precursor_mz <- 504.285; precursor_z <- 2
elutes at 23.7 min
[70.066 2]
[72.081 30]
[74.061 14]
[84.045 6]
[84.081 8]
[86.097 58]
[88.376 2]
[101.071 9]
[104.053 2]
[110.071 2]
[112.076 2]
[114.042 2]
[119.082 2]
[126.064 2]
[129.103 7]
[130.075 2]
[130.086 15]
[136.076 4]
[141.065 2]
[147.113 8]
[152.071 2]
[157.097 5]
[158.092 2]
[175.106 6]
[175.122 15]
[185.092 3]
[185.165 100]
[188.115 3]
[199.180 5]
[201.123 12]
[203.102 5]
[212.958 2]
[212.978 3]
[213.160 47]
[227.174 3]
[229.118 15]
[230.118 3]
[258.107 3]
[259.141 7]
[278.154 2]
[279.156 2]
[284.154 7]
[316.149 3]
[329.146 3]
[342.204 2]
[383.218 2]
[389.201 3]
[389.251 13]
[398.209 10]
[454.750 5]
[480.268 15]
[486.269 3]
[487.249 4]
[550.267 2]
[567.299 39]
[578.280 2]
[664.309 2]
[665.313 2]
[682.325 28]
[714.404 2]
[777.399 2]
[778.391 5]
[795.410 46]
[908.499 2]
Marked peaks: 175.122 y1 | 383.218 y3 | 480.268 y4 | 567.299 y5 | 284.154 y5(2+) | 682.325 y6 | 795.410 y7 | 398.209 y7(2+) | 908.499 y8 | 454.750 y8(2+) | 213.160 b2 | 158.092 y1-NH3 | 550.267 y5-NH3 | 664.309 y6-H2O | 777.399 y7-H2O | 778.391 y7-NH3 | 389.201 y7-H2O(2+) | 185.165 a2 | 157.097 internal SP-CO | 185.092 internal SP | 199.180 internal IL-CO | 201.123 internal LD-CO | 227.174 internal IL | 229.118 internal LD | 316.149 internal LDS | 342.204 internal ILD | 70.066 Imm-P | 72.081 Imm-V | 86.097 Imm-L/I | 110.071 Imm-H
Putative peptide: VILDSPAHR 0.99
Calculated mass: 1006.5560 Da
Intensity explained: 76%
Cleavages seen: 7 of 8
Organism: Bos taurus
Neutral mass: 1006.555 Da

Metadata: The origin of the sample is Bos taurus. Sample details: strain: German Holstein; material: kidney cortex and medulla; medium: total mixed ration, 15% crude protein. Proteolysis: trypsin. Instrument | Q Exactive HF.